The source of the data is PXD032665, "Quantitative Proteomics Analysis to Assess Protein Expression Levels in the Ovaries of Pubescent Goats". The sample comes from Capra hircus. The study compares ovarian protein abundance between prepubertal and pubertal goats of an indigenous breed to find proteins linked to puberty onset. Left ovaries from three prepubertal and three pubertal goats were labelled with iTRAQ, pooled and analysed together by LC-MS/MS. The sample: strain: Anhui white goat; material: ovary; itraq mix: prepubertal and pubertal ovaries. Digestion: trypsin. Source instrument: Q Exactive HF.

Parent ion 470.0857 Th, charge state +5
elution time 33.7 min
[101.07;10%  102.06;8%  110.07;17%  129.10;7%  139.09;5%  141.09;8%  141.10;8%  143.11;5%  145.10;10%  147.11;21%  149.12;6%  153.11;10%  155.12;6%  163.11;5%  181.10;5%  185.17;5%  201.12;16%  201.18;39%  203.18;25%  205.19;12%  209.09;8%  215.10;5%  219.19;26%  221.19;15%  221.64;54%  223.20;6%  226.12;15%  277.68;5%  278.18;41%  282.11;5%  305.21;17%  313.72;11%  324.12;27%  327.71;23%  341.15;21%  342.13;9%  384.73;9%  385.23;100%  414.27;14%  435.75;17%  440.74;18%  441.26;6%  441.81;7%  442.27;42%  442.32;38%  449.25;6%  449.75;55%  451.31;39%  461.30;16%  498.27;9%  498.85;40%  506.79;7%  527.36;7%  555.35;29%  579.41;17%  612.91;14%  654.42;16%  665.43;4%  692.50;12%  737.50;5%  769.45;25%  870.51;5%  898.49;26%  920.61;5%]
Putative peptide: (itraq8)-HLVDEPQNLIK(itraq8)K(itraq8)
Match confidence: 0.90
Formula: C85[13C]21H180N27[15N]3O28; Monoisotopic mass: 2345.4199 Da; Precursor error: -11.8 ppm; Cleavages seen: 9 of 11; Stretches of unproven order: Q7-L9
Peak assignments: y1 +K(itraq8) 451.31, y2 2+ +K(itraq8) 442.32, y3 2+ +I 498.85, b1 +(itraq8)-H 442.27, b1 2+ 221.64, b2 +L 555.35, b2 2+ 278.18, b3 +V 654.42, b3 2+ 327.71, b4 +D 769.45, b4 2+ 385.23, b5 +E 898.49, b5 2+ 449.75, b6 2+ +P 498.27, b5-H2O 2+ 440.74, a1 414.27, a2 527.36, VD internal 215.10, PQ internal 226.12, DEP-H2O internal 324.12, DEP internal 342.13, imm(Q) 101.07, imm(E) 102.06, imm(H) 110.07, cleaved tag 305.21